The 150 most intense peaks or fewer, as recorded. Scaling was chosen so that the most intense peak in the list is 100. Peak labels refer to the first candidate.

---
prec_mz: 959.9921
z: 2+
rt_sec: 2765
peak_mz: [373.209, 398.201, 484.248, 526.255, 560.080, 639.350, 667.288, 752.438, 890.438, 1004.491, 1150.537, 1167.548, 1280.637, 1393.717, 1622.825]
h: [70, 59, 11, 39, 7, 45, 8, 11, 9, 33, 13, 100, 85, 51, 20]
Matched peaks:
* 373.209 = y3
* 398.201 = b4
* 484.248 = y4-17
* 526.255 = b5
* 639.350 = b6
* 752.438 = b7
* 890.438 = y7
* 1004.491 = y8
* 1150.537 = y9-17
* 1167.548 = y9
* 1280.637 = y10
* 1393.717 = y11
Sequence: (+27.99)-NGVVQLIYNNQFQPEK, probability 40%

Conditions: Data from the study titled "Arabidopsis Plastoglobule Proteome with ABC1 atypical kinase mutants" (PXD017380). The sample analysed here came from Arabidopsis thaliana. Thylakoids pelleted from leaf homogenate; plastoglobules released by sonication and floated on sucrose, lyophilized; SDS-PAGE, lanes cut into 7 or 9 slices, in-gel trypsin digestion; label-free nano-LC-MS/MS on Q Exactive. Recorded for this sample: strain: Col-0; time: 2.5 weeks growth; medium: soil, 16 hour photoperiod. The digest was prepared with trypsin. The instrument used was Q Exactive.